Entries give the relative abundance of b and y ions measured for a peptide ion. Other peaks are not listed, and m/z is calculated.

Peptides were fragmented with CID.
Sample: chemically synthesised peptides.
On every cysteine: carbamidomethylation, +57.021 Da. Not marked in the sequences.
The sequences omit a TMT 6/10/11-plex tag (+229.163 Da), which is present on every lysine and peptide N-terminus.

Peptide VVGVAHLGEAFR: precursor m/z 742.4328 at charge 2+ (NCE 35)
322.187 = 2% = y_2
329.239 = 58% = b_1
393.224 = 31% = y_3
396.750 = 18% = b_6++
428.307 = 42% = b_2
450.738 = 2% = y_8++
453.292 = 11% = b_7++
481.803 = 13% = b_8++
485.328 = 35% = b_3
522.267 = 9% = y_4
528.783 = 1% = y_10++
546.324 = 40% = b_9++
578.317 = 13% = y_11++
579.289 = 34% = y_5
581.843 = 47% = b_10++
584.397 = 53% = b_4
655.434 = 70% = b_5
692.373 = 36% = y_6
792.493 = 26% = b_6
829.432 = 41% = y_7
900.469 = 77% = y_8
905.577 = 21% = b_7
962.598 = 24% = b_8
999.537 = 22% = y_9
1056.558 = 100% = y_10
1091.641 = 26% = b_9
1155.627 = 100% = y_11
1162.678 = 10% = b_10
1309.747 = 20% = b_11

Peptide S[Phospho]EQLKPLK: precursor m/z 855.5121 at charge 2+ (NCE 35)
376.276 = 28% = y_1
397.169 = 5% = b_1
472.339 = 2% = y_4++
489.360 = 6% = y_2
526.211 = 3% = b_2
528.881 = 2% = y_5++
562.810 = 1% = b_5++
586.413 = 100% = y_3
592.910 = 8% = y_6++
654.270 = 7% = b_3
657.431 = 24% = y_7++
667.878 = 14% = b_7++
767.354 = 11% = b_4
943.670 = 27% = y_4
1056.755 = 10% = y_5
1124.612 = 44% = b_5
1184.813 = 14% = y_6
1313.856 = 13% = y_7
1334.749 = 9% = b_7

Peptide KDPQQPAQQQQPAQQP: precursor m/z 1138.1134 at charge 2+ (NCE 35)
540.278 = 6% = y_5
587.428 = 4% = b_1
668.336 = 1% = y_6
702.455 = 34% = b_2
740.420 = 1% = b_9++
799.508 = 2% = b_3
804.449 = 2% = b_10++
868.478 = 25% = b_11++
917.005 = 1% = b_12++
927.566 = 8% = b_4
952.523 = 10% = b_13++
1016.552 = 30% = b_14++
1055.625 = 23% = b_5
1080.582 = 100% = b_15++
1220.602 = 6% = y_11
1223.715 = 5% = b_7
1348.660 = 1% = y_12
1351.773 = 6% = b_8
1479.832 = 5% = b_9
1573.772 = 12% = y_14
1607.891 = 5% = b_10
1735.949 = 21% = b_11
1904.039 = 1% = b_13

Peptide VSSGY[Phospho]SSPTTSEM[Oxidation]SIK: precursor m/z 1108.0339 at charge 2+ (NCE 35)
329.239 = 11% = b_1
376.276 = 87% = y_1
416.271 = 22% = b_2
489.360 = 21% = y_2
503.303 = 18% = b_3
560.324 = 11% = b_4
576.392 = 30% = y_3
619.829 = 3% = y_9++
706.861 = 4% = y_11++
723.427 = 39% = y_4
803.354 = 36% = b_5
852.470 = 17% = y_5
890.386 = 15% = b_6
900.402 = 2% = y_14++
939.502 = 46% = y_6
943.918 = 6% = y_15++
977.418 = 45% = b_7
1040.550 = 43% = y_7
1074.471 = 9% = b_8
1141.597 = 3% = y_8
1175.518 = 30% = b_9
1238.650 = 100% = y_9
1276.566 = 6% = b_10
1325.682 = 23% = y_10
1363.598 = 2% = b_11
1412.714 = 27% = y_11
1492.641 = 31% = b_12
1639.676 = 15% = b_13
1655.744 = 5% = y_12
1712.765 = 18% = y_13
1726.708 = 2% = b_14
1799.797 = 16% = y_14
1839.792 = 14% = b_15
1886.829 = 29% = y_15

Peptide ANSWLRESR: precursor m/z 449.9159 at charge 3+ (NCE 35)
131.579 = 1% = y_2++
175.119 = 6% = y_1
262.151 = 78% = y_2
274.151 = 3% = y_4++
301.207 = 3% = b_1
330.693 = 20% = y_5++
391.194 = 11% = y_3
415.250 = 14% = b_2
423.733 = 5% = y_6++
467.249 = 2% = y_7++
479.277 = 34% = b_6++
502.282 = 31% = b_3
524.270 = 5% = y_8++
543.798 = 100% = b_7++
547.295 = 1% = y_4
587.314 = 27% = b_8++
660.379 = 3% = y_5
688.362 = 18% = b_4
801.446 = 4% = b_5

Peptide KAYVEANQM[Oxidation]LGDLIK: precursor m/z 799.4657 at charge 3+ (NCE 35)
329.736 = 2% = b_2++
376.276 = 53% = y_1
411.268 = 7% = b_3++
460.802 = 7% = b_4++
489.360 = 44% = y_2
525.323 = 26% = b_5++
560.842 = 14% = b_6++
581.839 = 2% = y_8++
587.428 = 5% = b_1
602.444 = 47% = y_3
617.863 = 33% = b_7++
658.465 = 2% = b_2
674.379 = 2% = y_10++
681.893 = 100% = b_8++
717.471 = 23% = y_4
755.410 = 93% = b_9++
774.492 = 81% = y_5
788.434 = 5% = y_12++
811.952 = 28% = b_10++
821.529 = 5% = b_3
840.463 = 23% = b_11++
887.576 = 44% = y_6
897.977 = 86% = b_12++
920.597 = 9% = b_4
954.519 = 72% = b_13++
1011.061 = 65% = b_14++
1034.612 = 16% = y_7
1049.640 = 16% = b_5
1120.677 = 35% = b_6
1162.670 = 2% = y_8
1234.720 = 12% = b_7
1276.713 = 2% = y_9
1347.750 = 2% = y_10
1362.778 = 5% = b_8

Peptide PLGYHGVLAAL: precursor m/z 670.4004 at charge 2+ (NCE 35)
399.229 = 6% = b_5++
427.740 = 14% = b_6++
440.307 = 2% = b_2
477.274 = 28% = b_7++
533.816 = 37% = b_8++
569.335 = 100% = b_9++
604.853 = 67% = b_10++
660.392 = 3% = b_4
797.451 = 6% = b_5
854.472 = 2% = b_6
953.541 = 6% = b_7

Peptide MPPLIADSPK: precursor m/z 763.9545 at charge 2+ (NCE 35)
361.211 = 25% = b_1
376.276 = 13% = y_1
458.263 = 2% = b_2
473.328 = 11% = y_2
535.326 = 2% = y_8++
560.361 = 49% = y_3
583.853 = 100% = y_9++
668.400 = 5% = b_4
675.387 = 5% = y_4
746.425 = 11% = y_5
781.484 = 6% = b_5
852.521 = 2% = b_6
859.509 = 6% = y_6
967.548 = 42% = b_7
972.593 = 2% = y_7
1054.580 = 6% = b_8
1069.646 = 5% = y_8
1166.698 = 50% = y_9

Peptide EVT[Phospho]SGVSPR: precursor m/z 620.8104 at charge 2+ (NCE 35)
272.172 = 23% = y_2
359.204 = 52% = y_3
458.272 = 16% = y_4
515.294 = 13% = y_5
602.326 = 100% = y_6
639.295 = 2% = b_3
726.327 = 2% = b_4
783.340 = 7% = y_7
882.417 = 40% = b_6
969.449 = 6% = b_7
1066.502 = 3% = b_8

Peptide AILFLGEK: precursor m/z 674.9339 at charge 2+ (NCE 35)
301.207 = 38% = b_1
376.276 = 65% = y_1
414.291 = 61% = b_2
505.318 = 21% = y_2
524.834 = 2% = y_7++
527.375 = 95% = b_3
562.340 = 100% = y_3
787.528 = 45% = b_5
822.492 = 71% = y_5
844.549 = 17% = b_6
935.576 = 46% = y_6
973.592 = 34% = b_7
1048.660 = 24% = y_7

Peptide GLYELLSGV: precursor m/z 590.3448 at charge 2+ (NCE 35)
175.108 = 5% = y_2
262.140 = 37% = y_3
375.224 = 12% = y_4
488.308 = 10% = y_5
563.339 = 12% = b_3
617.350 = 2% = y_6
692.382 = 10% = b_4
805.466 = 34% = b_5
918.550 = 100% = b_6
1005.582 = 24% = b_7
1062.603 = 10% = b_8

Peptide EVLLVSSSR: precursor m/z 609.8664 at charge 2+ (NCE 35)
175.119 = 4% = y_1
262.151 = 3% = y_2
349.183 = 3% = y_3
359.213 = 47% = b_1
430.764 = 13% = y_8++
436.215 = 17% = y_4
458.281 = 38% = b_2
535.283 = 20% = y_5
571.365 = 65% = b_3
648.367 = 31% = y_6
684.449 = 100% = b_4
761.452 = 50% = y_7
783.518 = 69% = b_5
860.520 = 63% = y_8
870.550 = 27% = b_6
957.582 = 5% = b_7
1044.614 = 11% = b_8

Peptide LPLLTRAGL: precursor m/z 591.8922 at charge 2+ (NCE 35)
315.700 = 19% = y_6++
343.254 = 38% = b_1
462.316 = 12% = b_6++
497.834 = 2% = b_7++
517.309 = 3% = y_5
526.345 = 3% = b_8++
553.391 = 4% = b_3
630.393 = 3% = y_6
666.475 = 8% = b_4
743.477 = 2% = y_7
767.523 = 3% = b_5
840.530 = 100% = y_8